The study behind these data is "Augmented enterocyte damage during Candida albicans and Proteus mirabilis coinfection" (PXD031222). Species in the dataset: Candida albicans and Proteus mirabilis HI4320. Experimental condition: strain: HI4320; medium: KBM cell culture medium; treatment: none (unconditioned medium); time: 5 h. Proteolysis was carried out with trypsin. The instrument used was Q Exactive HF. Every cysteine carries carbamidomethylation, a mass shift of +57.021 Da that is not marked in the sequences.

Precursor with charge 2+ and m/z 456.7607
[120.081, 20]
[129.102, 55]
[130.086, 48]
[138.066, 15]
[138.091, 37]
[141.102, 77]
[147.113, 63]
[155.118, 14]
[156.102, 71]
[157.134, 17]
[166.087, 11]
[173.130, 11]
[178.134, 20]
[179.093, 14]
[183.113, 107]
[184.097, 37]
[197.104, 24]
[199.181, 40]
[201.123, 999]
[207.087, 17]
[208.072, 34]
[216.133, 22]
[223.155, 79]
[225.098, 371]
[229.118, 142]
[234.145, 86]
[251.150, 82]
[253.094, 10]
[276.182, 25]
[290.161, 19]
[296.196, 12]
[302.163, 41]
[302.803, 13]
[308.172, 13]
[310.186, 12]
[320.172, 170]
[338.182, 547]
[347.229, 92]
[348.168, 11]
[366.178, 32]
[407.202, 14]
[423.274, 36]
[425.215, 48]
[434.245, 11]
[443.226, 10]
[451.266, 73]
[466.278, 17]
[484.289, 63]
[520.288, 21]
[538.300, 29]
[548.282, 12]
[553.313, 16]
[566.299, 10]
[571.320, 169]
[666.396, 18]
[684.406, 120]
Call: DLISHISK
Confidence: confident, 99%
Competing matches: -
PTMs: none
Chemical formula: C40H69N11O13
Monoisotopic mass: 911.5076 Da
Bonds covered: 6 of 7
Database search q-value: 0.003
Organism: Proteus mirabilis
Specificity: one end was not made by the enzyme
Residues the ladder does not order: D1-L2
Marked peaks: 147.113 y1 | 234.145 y2 | 347.229 y3 | 484.289 y4 | 571.320 y5 | 684.406 y6 | 229.118 b2 | 566.299 b5 | 129.102 y1-18 | 130.086 y1-17 | 216.133 y2-18 | 466.278 y4-18 | 553.313 y5-18 | 666.396 y6-18 | 548.282 b5-18 | 201.123 a2 | 538.300 a5 | 197.104 int(SH-28) | 207.087 int(SH-18) | 223.155 int(HI-28) | 225.098 int(SH) | 251.150 int(HI) | 320.172 int(ISH-18) | 338.182 int(ISH) | 425.215 int(SHIS) | 451.266 int(LISH)